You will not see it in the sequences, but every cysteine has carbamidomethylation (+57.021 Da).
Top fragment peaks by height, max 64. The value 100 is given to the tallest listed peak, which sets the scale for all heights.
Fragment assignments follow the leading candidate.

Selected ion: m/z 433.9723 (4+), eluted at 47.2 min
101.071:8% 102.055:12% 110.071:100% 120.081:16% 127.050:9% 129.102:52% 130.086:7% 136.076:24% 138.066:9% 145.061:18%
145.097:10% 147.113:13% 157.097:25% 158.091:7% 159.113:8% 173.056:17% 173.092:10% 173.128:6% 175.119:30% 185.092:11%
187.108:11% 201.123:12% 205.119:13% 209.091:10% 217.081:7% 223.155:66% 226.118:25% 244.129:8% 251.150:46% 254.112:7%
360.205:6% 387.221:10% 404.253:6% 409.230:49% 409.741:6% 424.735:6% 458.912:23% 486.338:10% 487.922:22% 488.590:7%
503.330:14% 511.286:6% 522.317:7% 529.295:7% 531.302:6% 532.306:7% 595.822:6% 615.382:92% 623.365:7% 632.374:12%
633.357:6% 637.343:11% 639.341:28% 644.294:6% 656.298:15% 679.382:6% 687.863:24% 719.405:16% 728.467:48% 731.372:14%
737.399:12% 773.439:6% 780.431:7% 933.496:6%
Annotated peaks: 147.11 y1 +K; 503.33 y4 +SLR; 632.37 y5 +E; 719.41 y6 +S; 360.21 y6 2+; 409.74 y7 2+ +V; 933.50 y8 +D; 531.30 y9 2+ +K; 595.82 y10 2+ +E; 639.34 y11 2+ +S; 687.86 y12 2+ +P; 458.91 y12 3+; 731.37 y13 2+ +S; 487.92 y13 3+; 173.06 b2 +DG; 129.10 y1-H2O; 130.09 y1-NH3; 254.11 b3-H2O; 145.06 a2; 244.13 a3; 102.06 imm. E
Peptide: DGVSPSEKDVSESLRK
Posterior probability: 0.99
Not ruled out: none found
Modified residues: none
Elemental formula: C71H121N21O29
Calculated monoisotopic mass: 1731.8639 Da
Intensity explained: 29%
Backbone bonds with an ion: 12 of 15
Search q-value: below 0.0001
Neutral mass: 1731.860 Da

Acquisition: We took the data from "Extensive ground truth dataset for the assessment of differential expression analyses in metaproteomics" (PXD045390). FASP (pure cultures, matrix 1) or S-Trap (matrices 2, 3) lysis and tryptic digestion, C18 desalting; peptides mixed at defined ratios; 1 µg on 75 cm C18 nanoLC, 140 min gradient, Orbitrap Exploris 480 DDA top15. The protein sample was treated with trypsin for digestion. Mass spectrometer Orbitrap Exploris 480, fragmentation HCD.